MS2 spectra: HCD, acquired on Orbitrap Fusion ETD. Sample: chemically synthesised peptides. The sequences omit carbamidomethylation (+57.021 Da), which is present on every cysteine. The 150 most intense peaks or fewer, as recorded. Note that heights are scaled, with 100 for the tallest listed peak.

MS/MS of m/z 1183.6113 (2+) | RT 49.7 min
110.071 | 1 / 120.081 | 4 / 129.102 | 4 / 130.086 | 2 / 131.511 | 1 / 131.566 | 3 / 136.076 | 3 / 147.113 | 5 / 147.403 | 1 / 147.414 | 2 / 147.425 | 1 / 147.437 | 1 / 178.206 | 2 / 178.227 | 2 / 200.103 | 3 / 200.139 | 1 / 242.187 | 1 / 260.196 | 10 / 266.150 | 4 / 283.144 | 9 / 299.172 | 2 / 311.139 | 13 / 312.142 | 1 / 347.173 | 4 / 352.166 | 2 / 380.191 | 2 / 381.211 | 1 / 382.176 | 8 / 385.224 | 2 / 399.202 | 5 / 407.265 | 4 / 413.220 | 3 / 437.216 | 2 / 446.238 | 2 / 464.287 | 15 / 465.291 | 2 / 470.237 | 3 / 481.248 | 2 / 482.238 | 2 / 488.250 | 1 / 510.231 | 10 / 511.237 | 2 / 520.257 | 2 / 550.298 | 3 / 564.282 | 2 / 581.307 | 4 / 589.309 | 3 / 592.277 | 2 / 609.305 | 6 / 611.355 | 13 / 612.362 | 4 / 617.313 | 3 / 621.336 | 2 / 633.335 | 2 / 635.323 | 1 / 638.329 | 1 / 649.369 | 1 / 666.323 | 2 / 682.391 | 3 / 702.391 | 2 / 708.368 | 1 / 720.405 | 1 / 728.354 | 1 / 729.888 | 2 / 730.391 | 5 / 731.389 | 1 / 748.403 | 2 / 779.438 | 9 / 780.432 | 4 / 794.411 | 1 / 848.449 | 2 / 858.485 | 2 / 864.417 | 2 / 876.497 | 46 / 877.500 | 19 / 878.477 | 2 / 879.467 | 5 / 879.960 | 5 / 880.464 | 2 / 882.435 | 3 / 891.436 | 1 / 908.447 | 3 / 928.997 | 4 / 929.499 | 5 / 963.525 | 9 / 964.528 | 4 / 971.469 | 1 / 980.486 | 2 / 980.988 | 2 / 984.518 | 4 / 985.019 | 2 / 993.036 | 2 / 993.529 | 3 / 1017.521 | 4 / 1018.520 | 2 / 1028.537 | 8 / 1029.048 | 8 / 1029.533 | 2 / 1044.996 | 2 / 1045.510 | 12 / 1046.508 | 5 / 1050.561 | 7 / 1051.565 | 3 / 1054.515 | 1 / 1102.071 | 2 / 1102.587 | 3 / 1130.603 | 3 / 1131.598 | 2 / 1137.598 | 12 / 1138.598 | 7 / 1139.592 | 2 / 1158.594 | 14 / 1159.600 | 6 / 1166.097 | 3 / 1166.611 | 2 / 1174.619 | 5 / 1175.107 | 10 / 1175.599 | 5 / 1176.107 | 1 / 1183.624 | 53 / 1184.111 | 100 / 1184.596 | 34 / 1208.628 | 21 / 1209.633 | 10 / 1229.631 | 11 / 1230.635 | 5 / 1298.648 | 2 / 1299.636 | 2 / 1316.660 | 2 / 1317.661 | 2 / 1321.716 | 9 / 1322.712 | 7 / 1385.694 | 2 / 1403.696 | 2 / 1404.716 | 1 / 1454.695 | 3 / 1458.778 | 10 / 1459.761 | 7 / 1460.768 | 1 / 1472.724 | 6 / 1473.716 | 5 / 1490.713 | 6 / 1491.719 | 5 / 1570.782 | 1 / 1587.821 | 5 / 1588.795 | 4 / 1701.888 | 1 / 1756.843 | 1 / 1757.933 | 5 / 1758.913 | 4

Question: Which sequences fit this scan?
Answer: YFAQVGLEHLASSSPPAFGFLK, 99%

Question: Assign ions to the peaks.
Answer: 110.07 = H immonium; 120.08 = F immonium; 129.10 = y1-H2O; 130.09 = y1-NH3; 136.08 = Y immonium; 147.11 = y1; 200.10 = int AQ; 242.19 = y2-H2O; 260.20 = y2; 266.15 = int PPA; 283.14 = a2; 299.17 = int AQV; 311.14 = b2; 312.14 = b2 M+1; 347.17 = int FAQ; 352.17 = int FGF; 380.19 = int LEH; 382.18 = b3; 407.27 = y3; 413.22 = int PPAF; 437.22 = int GLEH; 446.24 = int FAQV; 464.29 = y4; 465.29 = y4 M+1; 470.24 = int PPAFG; 482.24 = a4; 510.23 = b4; 511.24 = b4 M+1; 520.26 = int PAFGF; 581.31 = a5; 592.28 = b5-NH3; 609.31 = b5; 611.36 = y5; 612.36 = y5 M+1; 617.31 = int PPAFGF; 633.34 = int PAFGFL; 638.33 = a6; 666.32 = b6; 682.39 = y6; 729.89 = y14^2; 876.50 = y8; 877.50 = y8 M+1; 879.47 = y17^2; 879.96 = y17^2 M+1; 880.46 = a8; 891.44 = b8-NH3; 908.45 = b8; 929.00 = y18^2; 929.50 = y18^2 M+1; 963.53 = y9; 964.53 = y9 M+1; 971.47 = b19-H2O^2; 980.49 = b19^2; 980.99 = b19^2 M+1; 984.52 = y19-NH3^2; 985.02 = y19-NH3^2 M+1; 993.04 = y19^2; 993.53 = y19^2 M+1; 1017.52 = a9; 1018.52 = a9 M+1; 1028.54 = y20^2; 1029.05 = y20^2 M+1; 1029.53 = y20^2 M+2; 1045.51 = b9; 1046.51 = b9 M+1; 1050.56 = y10; 1051.57 = y10 M+1; 1102.07 = y21^2; 1102.59 = y21^2 M+1; 1130.60 = a10; 1131.60 = a10 M+1; 1137.60 = y11; 1138.60 = y11 M+1; 1139.59 = y11 M+2; 1158.59 = b10; 1159.60 = b10 M+1; 1174.62 = p-H2O^2; 1175.11 = p-NH3^2; 1175.60 = p-NH3^2 M+1; 1176.11 = p-NH3^2 M+2; 1183.62 = p^2; 1184.11 = p^2 M+1; 1184.60 = p^2 M+2; 1208.63 = y12; 1209.63 = y12 M+1; 1229.63 = b11; 1230.64 = b11 M+1; 1298.65 = b12-H2O; 1299.64 = b12-NH3; 1316.66 = b12; 1317.66 = b12 M+1; 1321.72 = y13; 1322.71 = y13 M+1; 1385.69 = b13-H2O; 1403.70 = b13; 1404.72 = b13 M+1; 1458.78 = y14; 1459.76 = y14 M+1; 1460.77 = y14 M+2; 1472.72 = b14-H2O; 1473.72 = b14-H2O M+1; 1490.71 = b14; 1491.72 = b14 M+1; 1757.93 = y17; 1758.91 = y17 M+1